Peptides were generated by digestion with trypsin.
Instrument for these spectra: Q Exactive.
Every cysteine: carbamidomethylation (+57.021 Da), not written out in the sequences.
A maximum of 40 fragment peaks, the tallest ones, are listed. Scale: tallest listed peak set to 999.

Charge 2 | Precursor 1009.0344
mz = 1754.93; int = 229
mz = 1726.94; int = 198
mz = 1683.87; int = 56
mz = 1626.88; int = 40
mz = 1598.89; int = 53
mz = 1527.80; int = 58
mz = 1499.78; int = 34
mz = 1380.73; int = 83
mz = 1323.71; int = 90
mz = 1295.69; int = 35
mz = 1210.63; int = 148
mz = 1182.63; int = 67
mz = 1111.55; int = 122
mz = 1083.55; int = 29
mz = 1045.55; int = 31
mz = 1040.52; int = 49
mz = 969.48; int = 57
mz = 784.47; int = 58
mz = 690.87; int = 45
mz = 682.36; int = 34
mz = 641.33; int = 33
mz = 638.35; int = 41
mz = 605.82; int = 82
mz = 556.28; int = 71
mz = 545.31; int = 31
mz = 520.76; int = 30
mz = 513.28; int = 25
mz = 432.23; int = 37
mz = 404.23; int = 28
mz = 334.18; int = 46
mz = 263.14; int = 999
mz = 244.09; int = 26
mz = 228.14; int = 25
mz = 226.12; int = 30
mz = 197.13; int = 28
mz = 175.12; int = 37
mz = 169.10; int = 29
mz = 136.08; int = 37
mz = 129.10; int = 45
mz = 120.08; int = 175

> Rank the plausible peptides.
LRNEVNNEAAVLGFVGAPF
Confidence: confident
Next best: none found

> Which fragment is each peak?
263.14 y2
334.18 y3
513.28 b4
969.48 b8
1040.52 b9
520.76 b9 2+
1111.55 b10
556.28 b10 2+
1210.63 b11
605.82 b11 2+
1323.71 b12
1380.73 b13
690.87 b13 2+
1527.80 b14
1626.88 b15
1754.93 b17
682.36 b13-NH3 2+
1083.55 a10
1182.63 a11
1726.94 a17
169.10 int(AP)
226.12 int(GAP)
228.14 int(VGA)
244.09 int(NE)
120.08 imm. F